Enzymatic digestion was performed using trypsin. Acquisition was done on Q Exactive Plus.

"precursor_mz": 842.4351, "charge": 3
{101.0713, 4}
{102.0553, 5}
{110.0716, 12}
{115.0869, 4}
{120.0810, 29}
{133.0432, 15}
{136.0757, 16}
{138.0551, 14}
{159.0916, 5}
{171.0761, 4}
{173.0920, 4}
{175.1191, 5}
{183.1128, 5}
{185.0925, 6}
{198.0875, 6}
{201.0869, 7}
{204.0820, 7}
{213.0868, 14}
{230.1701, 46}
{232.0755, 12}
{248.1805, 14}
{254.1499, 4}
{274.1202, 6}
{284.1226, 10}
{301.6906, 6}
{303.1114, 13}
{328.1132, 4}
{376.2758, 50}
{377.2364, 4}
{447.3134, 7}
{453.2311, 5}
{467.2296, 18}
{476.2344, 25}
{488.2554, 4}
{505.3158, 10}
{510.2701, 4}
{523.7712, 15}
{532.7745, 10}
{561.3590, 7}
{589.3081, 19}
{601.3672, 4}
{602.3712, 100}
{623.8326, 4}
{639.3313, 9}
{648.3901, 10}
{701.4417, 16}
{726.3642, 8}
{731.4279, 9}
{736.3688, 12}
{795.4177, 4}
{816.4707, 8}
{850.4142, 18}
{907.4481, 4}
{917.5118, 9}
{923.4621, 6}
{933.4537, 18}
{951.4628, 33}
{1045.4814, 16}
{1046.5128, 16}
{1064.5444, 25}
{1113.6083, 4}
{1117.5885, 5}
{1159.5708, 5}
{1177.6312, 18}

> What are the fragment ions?
y1 +K[+229.1629] at 376.2758 | y2 +E at 505.3158 | y3 +P at 602.3712 | y3++ at 301.6906 | y4 +V at 701.4417 | y5 +D at 816.4707 | y6 +T at 917.5118 | y8 +AE at 1117.5885 | b2 +[+229.1629]-EE at 488.2554 | b3 +T at 589.3081 | b4 +F at 736.3688 | b5 +N at 850.4142 | b6 +T at 951.4628 | b7 +L at 1064.5444 | b8 +L at 1177.6312 | b6-H2O at 933.4537 | a6 at 923.4621 | internal-AE-CO at 173.0920 | internal-AE at 201.0869 | internal-C[+57.0215]A-CO at 204.0820 | internal-C[+57.0215]A at 232.0755 | internal-LC[+57.0215] at 274.1202 | internal-C[+57.0215]AA at 303.1114 | immonium E at 102.0553 | immonium F at 120.0810 | immonium C(cam) at 133.0432 | whole tag at 230.1701

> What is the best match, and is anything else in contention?
1. [+229.1629]-EETFNTLLC[+57.0215]AAETDVPEK[+229.1629] 0.99